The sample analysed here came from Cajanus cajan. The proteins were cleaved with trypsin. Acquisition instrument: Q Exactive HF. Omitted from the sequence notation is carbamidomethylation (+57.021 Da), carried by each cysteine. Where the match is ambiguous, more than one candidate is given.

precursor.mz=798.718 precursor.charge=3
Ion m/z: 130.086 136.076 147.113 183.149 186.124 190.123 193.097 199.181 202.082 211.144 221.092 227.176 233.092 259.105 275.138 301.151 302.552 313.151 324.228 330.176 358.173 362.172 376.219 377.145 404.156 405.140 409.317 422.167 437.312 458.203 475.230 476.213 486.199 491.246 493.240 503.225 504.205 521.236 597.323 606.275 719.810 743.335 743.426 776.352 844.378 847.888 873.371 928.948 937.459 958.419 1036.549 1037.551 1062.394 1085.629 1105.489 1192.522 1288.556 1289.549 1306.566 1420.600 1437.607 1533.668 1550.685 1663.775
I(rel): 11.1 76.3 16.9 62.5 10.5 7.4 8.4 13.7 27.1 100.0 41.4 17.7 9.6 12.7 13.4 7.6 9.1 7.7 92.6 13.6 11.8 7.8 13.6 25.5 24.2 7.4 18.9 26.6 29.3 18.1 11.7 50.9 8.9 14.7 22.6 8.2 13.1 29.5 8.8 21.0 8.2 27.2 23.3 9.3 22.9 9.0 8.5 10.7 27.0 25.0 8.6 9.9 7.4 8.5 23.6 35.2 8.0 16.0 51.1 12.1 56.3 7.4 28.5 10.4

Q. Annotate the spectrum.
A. 147.113 -> y1 | 376.219 -> y3 | 491.246 -> y4 | 606.275 -> y5 | 743.335 -> y6 | 844.378 -> y7 | 958.419 -> y8 | 1105.489 -> y9 | 1192.522 -> y10 | 1306.566 -> y11 | 1437.607 -> y12 | 1550.685 -> y13 | 1663.775 -> y14 | 937.459 -> y16++ | 221.092 -> b2 | 422.167 -> b4 | 521.236 -> b5 | 130.086 -> y1-NH3 | 1288.556 -> y11-H2O | 1289.549 -> y11-NH3 | 1533.668 -> y13-NH3 | 928.948 -> y16-NH3++ | 404.156 -> b4-H2O | 405.140 -> b4-NH3 | 503.225 -> b5-H2O | 504.205 -> b5-NH3 | 193.097 -> a2 | 493.240 -> a5 | 183.149 -> internal PL-CO | 199.181 -> internal LL-CO | 202.082 -> internal SN | 211.144 -> internal PL | 227.176 -> internal LL | 259.105 -> internal GSN | 301.151 -> internal SNV | 324.228 -> internal PLL | 358.173 -> internal GSNV | 437.312 -> internal PLLL | 136.076 -> imm Y

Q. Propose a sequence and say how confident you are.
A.
- YGSNVPLLLMNSFNTHDDTQK: 0.99

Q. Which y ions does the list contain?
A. y1, y3, y4, y5, y6, y7, y8, y9, y10, y11, y12, y13, y14 and y16.

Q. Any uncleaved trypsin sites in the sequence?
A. No site was missed.

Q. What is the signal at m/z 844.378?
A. At m/z 844.378: y7, corresponding to the last 7 residues (THDDTQK), charge 1+.

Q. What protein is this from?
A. UTP--glucose-1-phosphate uridylyltransferase (KK1_029960, A0A151S0L7), residues 125 to 145.